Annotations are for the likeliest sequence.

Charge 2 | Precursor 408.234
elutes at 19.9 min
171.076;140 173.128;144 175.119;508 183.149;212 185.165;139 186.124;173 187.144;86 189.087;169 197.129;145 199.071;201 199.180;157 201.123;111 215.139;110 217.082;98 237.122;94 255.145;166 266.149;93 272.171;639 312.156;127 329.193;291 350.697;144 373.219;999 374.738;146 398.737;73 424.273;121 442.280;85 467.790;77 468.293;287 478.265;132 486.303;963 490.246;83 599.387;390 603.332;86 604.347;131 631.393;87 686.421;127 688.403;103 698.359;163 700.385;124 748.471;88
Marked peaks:
y1	175.119
y2	272.171
y3	373.219
y4	486.303
y5	599.387
y6	686.421
b2	217.082
y2-NH3	255.145
y4-H2O	468.293
b2-H2O	199.071
b3-H2O	312.156
a2	189.087
SL-CO internal	173.128
LT-CO internal	187.144
LT-H2O internal	197.129
SL internal	201.123
LT internal	215.139
Top candidate: ESLLTPR (confidence 98%)
Modified residues: none | Theoretical neutral mass: 814.4549 Da | Explained intensity: 64% | Bonds covered: 6 of 6 | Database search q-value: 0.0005 | Stretches of unproven order: none

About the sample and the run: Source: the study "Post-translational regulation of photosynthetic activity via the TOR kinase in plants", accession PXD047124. The sample comes from Nicotiana benthamiana. Sample conditions: material: leaf; treatment: biotin labelling; time: 2 h; extract: streptavidin enrichment of biotinylated proteins. Proteins were cut into peptides with trypsin. These are HCD spectra acquired on Q Exactive.